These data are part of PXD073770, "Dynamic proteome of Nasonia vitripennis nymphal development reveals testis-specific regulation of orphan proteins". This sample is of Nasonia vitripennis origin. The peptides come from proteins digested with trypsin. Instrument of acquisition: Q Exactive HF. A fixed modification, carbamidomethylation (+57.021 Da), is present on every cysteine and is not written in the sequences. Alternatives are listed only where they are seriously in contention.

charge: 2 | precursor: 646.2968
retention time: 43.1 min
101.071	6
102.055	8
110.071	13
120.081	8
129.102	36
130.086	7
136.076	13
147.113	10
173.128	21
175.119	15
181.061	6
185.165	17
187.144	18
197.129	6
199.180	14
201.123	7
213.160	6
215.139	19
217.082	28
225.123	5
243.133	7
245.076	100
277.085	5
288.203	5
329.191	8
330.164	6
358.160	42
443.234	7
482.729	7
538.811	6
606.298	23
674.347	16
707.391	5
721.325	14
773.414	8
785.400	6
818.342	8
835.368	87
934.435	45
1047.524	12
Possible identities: {"DELVNDYNGPR": "99%"}
Mods: none; Elemental formula: C54H82N16O21; Explained intensity: 69%; Protein's organism: Nasonia vitripennis; Precursor neutral mass: 1290.579 Da; Order not fixed by the main ion series: D1-E2, G9-P10
Fragment matches:
245.076 → b2
835.368 → y7
934.435 → y8
358.160 → b3
217.082 → a2
606.298 → y5
215.139 → internal EL-CO
185.165 → internal LV-CO
175.119 → y1
721.325 → y6
136.076 → imm. Y
1047.524 → y9
102.055 → imm. E
329.191 → y3
818.342 → y7-NH3
443.234 → y4
243.133 → internal EL
213.160 → internal LV
330.164 → a3
225.123 → internal EL-H2O